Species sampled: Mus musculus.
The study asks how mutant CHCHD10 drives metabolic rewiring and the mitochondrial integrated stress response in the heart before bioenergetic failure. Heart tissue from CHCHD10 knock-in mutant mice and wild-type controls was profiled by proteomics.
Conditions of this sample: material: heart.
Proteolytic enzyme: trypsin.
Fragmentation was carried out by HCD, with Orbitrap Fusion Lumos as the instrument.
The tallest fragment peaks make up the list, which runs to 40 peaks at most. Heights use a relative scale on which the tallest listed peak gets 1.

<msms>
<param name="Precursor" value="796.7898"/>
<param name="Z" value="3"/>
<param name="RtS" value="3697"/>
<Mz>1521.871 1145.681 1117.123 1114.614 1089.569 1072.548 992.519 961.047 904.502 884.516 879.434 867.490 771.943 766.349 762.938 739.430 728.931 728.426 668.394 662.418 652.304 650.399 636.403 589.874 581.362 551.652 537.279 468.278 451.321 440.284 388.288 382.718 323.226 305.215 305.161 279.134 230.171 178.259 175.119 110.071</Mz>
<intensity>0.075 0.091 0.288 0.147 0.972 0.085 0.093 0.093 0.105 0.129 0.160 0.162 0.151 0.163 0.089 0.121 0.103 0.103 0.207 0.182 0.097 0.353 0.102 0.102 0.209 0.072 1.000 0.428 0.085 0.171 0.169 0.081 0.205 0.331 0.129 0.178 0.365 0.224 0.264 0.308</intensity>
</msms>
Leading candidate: [TMTpro]-YLSAQK[TMTpro]PLLNDSQFR (prob. 0.99)
Modifications: a TMTpro tag on the N-terminus and a TMTpro tag on K6
Chemical formula: C96[13C]14H176N24[15N]4O30
Matched intensity: 62%
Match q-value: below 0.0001
Protein match: Carnitine O-palmitoyltransferase 2, mitochondrial (Cpt2, P52825)
Residues whose order the peaks leave open: S12-F14
Ions assigned: 175.119 [y1], 537.279 [y4], 652.304 [y5], 766.349 [y6], 879.434 [y7], 992.519 [y8], 1089.569 [y9], 1521.871 [y10], 904.502 [y13(2+)], 961.047 [y14(2+)], 468.278 [b1], 581.362 [b2], 668.394 [b3], 739.430 [b4], 867.490 [b5], 650.399 [b6(2+)], 305.161 [y2-NH3], 1072.548 [y9-NH3], 440.284 [a1], 305.215 [whole tag]